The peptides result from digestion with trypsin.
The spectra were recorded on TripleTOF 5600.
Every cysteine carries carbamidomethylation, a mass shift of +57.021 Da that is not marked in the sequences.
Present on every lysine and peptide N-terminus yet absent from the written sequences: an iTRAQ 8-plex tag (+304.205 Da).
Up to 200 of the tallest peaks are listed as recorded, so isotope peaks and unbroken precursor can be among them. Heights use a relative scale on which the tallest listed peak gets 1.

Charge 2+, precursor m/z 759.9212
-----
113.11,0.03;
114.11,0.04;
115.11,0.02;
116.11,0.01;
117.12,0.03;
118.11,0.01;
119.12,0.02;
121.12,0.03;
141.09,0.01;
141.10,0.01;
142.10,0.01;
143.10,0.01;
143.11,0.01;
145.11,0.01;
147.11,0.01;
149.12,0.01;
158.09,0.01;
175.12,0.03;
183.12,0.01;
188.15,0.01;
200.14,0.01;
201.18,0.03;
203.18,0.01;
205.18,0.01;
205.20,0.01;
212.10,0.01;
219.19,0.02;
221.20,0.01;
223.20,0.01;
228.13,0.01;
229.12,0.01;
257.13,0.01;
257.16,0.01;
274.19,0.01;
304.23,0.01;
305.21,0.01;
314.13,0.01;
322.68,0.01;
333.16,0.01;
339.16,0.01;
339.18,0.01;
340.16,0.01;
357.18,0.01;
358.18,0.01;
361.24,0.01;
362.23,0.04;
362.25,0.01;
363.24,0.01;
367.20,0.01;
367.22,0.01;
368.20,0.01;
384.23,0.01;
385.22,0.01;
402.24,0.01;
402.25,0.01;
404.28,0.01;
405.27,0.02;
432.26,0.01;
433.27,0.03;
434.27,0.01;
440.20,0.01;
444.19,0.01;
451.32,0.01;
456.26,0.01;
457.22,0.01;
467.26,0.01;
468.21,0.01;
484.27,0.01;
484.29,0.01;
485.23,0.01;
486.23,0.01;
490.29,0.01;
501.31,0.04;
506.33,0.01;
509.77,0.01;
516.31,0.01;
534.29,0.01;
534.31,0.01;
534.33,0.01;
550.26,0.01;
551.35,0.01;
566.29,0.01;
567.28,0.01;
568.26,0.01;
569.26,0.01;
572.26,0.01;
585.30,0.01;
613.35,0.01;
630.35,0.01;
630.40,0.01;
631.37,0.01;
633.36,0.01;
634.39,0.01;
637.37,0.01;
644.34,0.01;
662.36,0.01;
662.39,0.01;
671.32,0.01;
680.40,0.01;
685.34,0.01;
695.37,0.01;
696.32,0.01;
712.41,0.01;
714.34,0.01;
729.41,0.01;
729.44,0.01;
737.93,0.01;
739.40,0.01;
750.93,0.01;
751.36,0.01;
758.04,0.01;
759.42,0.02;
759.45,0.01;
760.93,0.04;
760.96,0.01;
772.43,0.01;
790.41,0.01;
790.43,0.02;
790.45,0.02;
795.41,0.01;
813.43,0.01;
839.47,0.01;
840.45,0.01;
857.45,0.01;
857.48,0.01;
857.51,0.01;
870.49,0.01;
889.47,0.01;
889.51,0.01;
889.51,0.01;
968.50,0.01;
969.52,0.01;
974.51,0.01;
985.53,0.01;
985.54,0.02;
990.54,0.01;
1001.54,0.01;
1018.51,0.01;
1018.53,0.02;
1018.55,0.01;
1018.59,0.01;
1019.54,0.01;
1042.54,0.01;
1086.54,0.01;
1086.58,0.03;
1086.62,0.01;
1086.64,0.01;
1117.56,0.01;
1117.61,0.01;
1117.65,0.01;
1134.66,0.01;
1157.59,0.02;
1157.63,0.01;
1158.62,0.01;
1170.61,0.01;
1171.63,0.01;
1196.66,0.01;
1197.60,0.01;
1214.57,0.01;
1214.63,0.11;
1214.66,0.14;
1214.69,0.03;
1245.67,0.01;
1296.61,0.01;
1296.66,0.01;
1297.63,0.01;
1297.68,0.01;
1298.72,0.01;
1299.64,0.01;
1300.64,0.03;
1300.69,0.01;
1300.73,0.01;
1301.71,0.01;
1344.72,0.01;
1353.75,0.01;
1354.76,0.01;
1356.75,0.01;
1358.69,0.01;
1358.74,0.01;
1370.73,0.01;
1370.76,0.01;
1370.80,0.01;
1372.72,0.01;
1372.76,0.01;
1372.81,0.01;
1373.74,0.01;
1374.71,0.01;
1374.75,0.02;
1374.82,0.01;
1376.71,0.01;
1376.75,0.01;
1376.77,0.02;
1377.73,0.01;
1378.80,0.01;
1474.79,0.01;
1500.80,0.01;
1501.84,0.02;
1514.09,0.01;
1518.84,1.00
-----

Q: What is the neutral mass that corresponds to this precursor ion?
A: 1517.828 Da. Working: subtract the proton mass 1.00728 from the m/z, then multiply by 2.

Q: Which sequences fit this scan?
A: GATQQVEVQVR 0.99

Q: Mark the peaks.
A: y1 175.12, y2 274.19, y3 402.24, y4 501.31, y5 630.35, y6 729.44, y7 857.48, y8 985.54, y9 1086.58, y10 1157.63, b1 362.23, b2 433.27, b3 534.31, b4 662.39, b5 790.43, b6 889.51, b7 1018.53, b8 1117.61, b9 1245.67, b10 1344.72, y1-NH3 158.09, y2-NH3 257.16, y3-H2O 384.23, y3-NH3 385.22, y4-NH3 484.29, y6-NH3 712.41, y7-H2O 839.47, y7-NH3 840.45, y8-NH3 968.50, y8-H2O^2 484.27, b3-H2O 516.31, b5-H2O 772.43, b7-NH3 1001.54, a2 405.27, a3 506.33, parent-H2O^2 750.93, parent 1518.84, whole tag 305.21, tag reporter 113.11, tag reporter 114.11, tag reporter 115.11, tag reporter 116.11, tag reporter 117.12, tag reporter 118.11, tag reporter 119.12, tag reporter 121.12, b2 isotope 434.27, b7 isotope 1019.54

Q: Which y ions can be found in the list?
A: y1, y2, y3, y4, y5, y6, y7, y8, y9 and y10.

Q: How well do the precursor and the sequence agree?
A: The deviation from the calculated m/z of 759.9307 is -12.5 ppm.